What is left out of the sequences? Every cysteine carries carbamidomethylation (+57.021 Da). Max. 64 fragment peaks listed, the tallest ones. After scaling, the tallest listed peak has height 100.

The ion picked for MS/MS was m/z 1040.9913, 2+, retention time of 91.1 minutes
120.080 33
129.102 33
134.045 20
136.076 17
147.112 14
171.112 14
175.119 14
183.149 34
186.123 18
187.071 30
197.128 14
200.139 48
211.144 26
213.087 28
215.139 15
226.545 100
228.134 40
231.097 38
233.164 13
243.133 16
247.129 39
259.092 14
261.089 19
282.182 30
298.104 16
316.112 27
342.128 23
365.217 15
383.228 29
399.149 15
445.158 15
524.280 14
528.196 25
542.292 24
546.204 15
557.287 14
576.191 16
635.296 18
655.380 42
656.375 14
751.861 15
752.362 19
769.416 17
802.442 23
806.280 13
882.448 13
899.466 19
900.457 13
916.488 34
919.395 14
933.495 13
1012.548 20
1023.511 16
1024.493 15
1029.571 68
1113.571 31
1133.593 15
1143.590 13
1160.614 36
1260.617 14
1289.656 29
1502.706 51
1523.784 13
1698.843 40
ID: NLGKEINFIMEGEETELD (prob. 0.99)
PTMs: none | Chemical formula: C89H141N21O34S | Backbone bonds with an ion: 10 of 17 | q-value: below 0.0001 | Protein: Chemotaxis protein CheA (Ferpe_0477, H9UAS3) | Organism: Fervidobacterium pennivorans | Precursor neutral mass: 2079.968 Da | Termini: one end was not made by the enzyme
What each peak is: [(1029.571, "b9"), (200.139, "a2"), (655.380, "b6"), (228.134, "b2"), (247.129, "y2"), (1160.614, "b10"), (916.488, "b8"), (120.080, "imm. F"), (1289.656, "b11"), (316.112, "int(EGE)"), (542.292, "b5"), (134.045, "y1"), (1012.548, "b9-NH3"), (899.466, "b8-NH3"), (769.416, "b7"), (298.104, "int(EGE-H2O)"), (445.158, "int(EGEE)"), (524.280, "b5-H2O"), (1143.590, "b10-NH3")]

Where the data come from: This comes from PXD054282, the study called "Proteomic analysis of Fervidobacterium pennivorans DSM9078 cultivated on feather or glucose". The biological material was derived from Fervidobacterium pennivorans DSM 9078. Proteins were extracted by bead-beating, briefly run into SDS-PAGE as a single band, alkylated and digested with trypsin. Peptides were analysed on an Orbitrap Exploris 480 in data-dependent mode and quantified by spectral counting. Sample conditions: strain: DSM 9078; genome: CP003260. Digest: trypsin. Source instrument: Orbitrap Exploris 480.